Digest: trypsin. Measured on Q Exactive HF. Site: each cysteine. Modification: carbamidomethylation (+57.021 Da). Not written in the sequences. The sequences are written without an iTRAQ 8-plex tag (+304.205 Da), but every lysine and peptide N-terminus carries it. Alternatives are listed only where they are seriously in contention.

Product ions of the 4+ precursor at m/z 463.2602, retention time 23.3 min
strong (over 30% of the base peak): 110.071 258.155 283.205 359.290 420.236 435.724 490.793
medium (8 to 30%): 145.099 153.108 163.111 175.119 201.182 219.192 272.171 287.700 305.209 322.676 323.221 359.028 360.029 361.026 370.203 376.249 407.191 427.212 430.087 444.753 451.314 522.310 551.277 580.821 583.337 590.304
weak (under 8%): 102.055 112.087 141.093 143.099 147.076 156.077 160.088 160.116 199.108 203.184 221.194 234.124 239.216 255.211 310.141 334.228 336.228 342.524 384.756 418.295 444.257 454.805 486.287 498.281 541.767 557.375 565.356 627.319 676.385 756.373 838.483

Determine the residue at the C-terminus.
Arginine, symbol R.

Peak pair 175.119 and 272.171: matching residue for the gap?
A residue mass of 97.053, that of proline (P), matches the observed gap of 97.052.

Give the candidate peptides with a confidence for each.
LRPPPDPEESRPR [0.99]

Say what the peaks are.
102.055 [imm(E)] | 112.087 [imm(R-NH3)] | 175.119 [y1] | 258.155 [y4^2] | 272.171 [y2] | 287.700 [b2^2] | 310.141 [internal PPD] | 322.676 [y5^2] | 336.228 [b3^2] | 384.756 [b4^2] | 407.191 [internal PPPD] | 418.295 [b1] | 427.212 [y7-NH3^2] | 435.724 [y7^2] | 490.793 [b6^2] | 498.281 [y4-NH3] | 541.767 [y9^2] | 557.375 [b2-NH3] | 627.319 [y5-NH3] | 756.373 [y6-NH3]

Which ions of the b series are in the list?
b1, b2, b3, b4 and b6.